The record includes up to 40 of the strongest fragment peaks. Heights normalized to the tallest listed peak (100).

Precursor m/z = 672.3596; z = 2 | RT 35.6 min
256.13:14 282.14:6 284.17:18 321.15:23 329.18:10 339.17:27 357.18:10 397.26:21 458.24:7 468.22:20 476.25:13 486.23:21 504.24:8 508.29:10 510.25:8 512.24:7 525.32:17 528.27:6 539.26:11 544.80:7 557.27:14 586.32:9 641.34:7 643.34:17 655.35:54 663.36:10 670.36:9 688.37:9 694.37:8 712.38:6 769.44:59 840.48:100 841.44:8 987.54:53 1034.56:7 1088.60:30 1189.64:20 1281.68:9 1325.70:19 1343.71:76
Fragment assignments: {"y2+ +HK": 284.17, "y3+ +L": 397.26, "y4+ +Q": 525.32, "y6+ +LM": 769.44, "y7+ +A": 840.48, "y8+ +F": 987.54, "y9+ +T": 1088.60, "y9++": 544.80, "y10+ +T": 1189.64, "b3+ +GPT": 256.13, "b4+ +T": 357.18, "b5+ +F": 504.24, "b7+ +AL": 688.37, "y4-NH3+": 508.29, "y10-H2O++": 586.32, "b4-H2O+": 339.17, "b5-H2O+": 486.23, "b6-H2O+": 557.27, "b7-H2O+": 670.36, "a4+": 329.18, "a5+": 476.25, "precursor-H2O++": 663.36, "precursor+": 1343.71, "int. MQLH": 510.25}
Candidate: GPTTFALMQLHK - 99%
Mass error: -1.6 ppm
Intensity explained: 73%
Bond coverage: 9 of 11
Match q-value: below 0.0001
Protein match: YceI/cytochrome b561 periplasmic protein (CCNA_03502, A0A0H3CF39)
Species: Caulobacter vibrioides
Observed mass: 1342.705 Da
Order not shown by the fragments: G1-P2, H11-K12

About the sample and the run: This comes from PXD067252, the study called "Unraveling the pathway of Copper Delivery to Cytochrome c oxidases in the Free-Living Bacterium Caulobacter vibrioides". Species of origin: Caulobacter vibrioides NA1000. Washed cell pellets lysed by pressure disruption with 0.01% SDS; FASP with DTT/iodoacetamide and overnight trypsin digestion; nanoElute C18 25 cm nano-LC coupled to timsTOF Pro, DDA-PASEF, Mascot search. Experimental condition: strain: NA1000; material: whole cells. The protein sample was treated with trypsin for digestion. Measured on timsTOF Pro.